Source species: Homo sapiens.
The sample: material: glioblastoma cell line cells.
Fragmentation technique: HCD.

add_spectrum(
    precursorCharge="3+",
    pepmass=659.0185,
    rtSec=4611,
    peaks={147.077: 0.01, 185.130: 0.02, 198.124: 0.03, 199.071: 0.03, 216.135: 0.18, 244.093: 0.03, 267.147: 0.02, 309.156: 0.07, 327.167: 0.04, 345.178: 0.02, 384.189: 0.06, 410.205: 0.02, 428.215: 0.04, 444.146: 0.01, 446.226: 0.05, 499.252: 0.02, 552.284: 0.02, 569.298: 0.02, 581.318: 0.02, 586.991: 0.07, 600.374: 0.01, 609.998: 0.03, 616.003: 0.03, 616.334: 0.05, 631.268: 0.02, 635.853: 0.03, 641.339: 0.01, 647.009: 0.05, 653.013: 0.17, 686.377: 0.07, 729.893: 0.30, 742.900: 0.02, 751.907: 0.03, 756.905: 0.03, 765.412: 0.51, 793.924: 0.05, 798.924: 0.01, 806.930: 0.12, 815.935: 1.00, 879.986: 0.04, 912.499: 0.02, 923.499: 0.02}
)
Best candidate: (ac)-SSKTASTNNIAQARRTVQ, 90%
PTMs: acetylation on the N-terminus | Calculated mass: 1974.0243 Da | Explained intensity: 85% | Bonds covered: 8 of 17 | Source protein: Guanine nucleotide-binding protein G(I)/G(S)/G(O) subunit gamma-12 (GNG12, Q9UBI6) | Position in protein: 2-19 | Neutral mass: 1974.034 Da | Residues whose order the peaks leave open: N8-V17
Annotation:
* 147.08 = y1
* 635.85 = y11++
* 686.38 = y12++
* 729.89 = y13++
* 765.41 = y14++
* 815.94 = y15++
* 879.99 = y16++
* 586.99 = y16+++
* 923.50 = y17++
* 616.00 = y17+++
* 345.18 = b3
* 446.23 = b4
* 912.50 = y8-NH3
* 756.91 = y14-NH3++
* 806.93 = y15-H2O++
* 199.07 = b2-H2O
* 327.17 = b3-H2O
* 428.22 = b4-H2O
* 499.25 = b5-H2O
* 653.01 = prec-H2O+++
* 185.13 = int(IA)
* 198.12 = int(SK-H2O)
* 216.14 = int(SK)
* 616.33 = y17+++ isotope